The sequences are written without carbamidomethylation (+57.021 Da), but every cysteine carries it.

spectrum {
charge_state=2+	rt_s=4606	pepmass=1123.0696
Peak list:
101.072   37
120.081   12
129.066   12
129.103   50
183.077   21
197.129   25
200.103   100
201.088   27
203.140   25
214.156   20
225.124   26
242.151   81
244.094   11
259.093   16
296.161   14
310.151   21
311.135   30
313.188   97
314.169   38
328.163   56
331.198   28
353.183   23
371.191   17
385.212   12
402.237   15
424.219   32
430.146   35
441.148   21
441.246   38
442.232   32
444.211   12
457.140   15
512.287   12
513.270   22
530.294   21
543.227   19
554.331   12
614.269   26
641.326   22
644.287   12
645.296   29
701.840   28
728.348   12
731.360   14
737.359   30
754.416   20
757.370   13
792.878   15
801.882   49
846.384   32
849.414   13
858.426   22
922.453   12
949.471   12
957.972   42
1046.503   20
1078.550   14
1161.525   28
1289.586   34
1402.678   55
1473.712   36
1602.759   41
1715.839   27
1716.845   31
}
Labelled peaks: 203.140 -> y_2+ +IA; 331.198 -> y_3+ +Q; 402.237 -> y_4+ +A; 530.294 -> y_5+ +Q; 731.360 -> b_7+; 846.384 -> b_8+ +D; 1046.503 -> b_10+ +LS; 1161.525 -> b_11+ +D; 1289.586 -> b_12+ +Q; 645.296 -> b_12++; 1402.678 -> b_13+ +I; 701.840 -> b_13++; 1473.712 -> b_14+ +A; 737.359 -> b_14++; 1602.759 -> b_15+ +E; 801.882 -> b_15++; 1715.839 -> b_16+ +L; 858.426 -> b_16++; 922.453 -> b_17++ +Q; 957.972 -> b_18++ +A; 1078.550 -> b_20++ +QI; 313.188 -> y_3-H2O+; 314.169 -> y_3-NH3+; 385.212 -> y_4-NH3+; 513.270 -> y_5-NH3+; 754.416 -> y_7-H2O+; 728.348 -> b_14-H2O++; 792.878 -> b_15-H2O++; 849.414 -> b_16-H2O++; 183.077 -> internal AE-H2O; 200.103 -> internal QA; 201.088 -> internal AE; 214.156 -> internal QI-CO; 242.151 -> internal QI; 244.094 -> internal DQ; 328.163 -> internal QAQ; 353.183 -> internal ELQ-H2O; 371.191 -> internal ELQ; 441.246 -> internal LQAQ; 442.232 -> internal QIAE; 444.211 -> internal LSDQ; 101.072 -> immonium Q; 1716.845 -> b_16+ 13C
Sequence: KLEGDSTDLSDQIAELQAQIA, firm
Modifications: none
Matched intensity: 75%
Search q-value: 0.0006
Source protein: Myosin-9 (MYH9, P35579)
Organism: Homo sapiens
Measured neutral mass: 2244.125 Da
Order taken from the database: K1-T7, L9-S10

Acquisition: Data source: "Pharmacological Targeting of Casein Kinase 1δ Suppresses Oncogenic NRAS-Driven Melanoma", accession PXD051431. In terms of species, the sample is from Homo sapiens. Sample details: strain: SK-MEL-103; material: cells; treatment: bait: FLAG-S-NRAS Q61R; extract: tandem affinity purification (anti-FLAG then S-protein). Proteolysis: trypsin. Fragmentation: HCD; instrument: Q Exactive.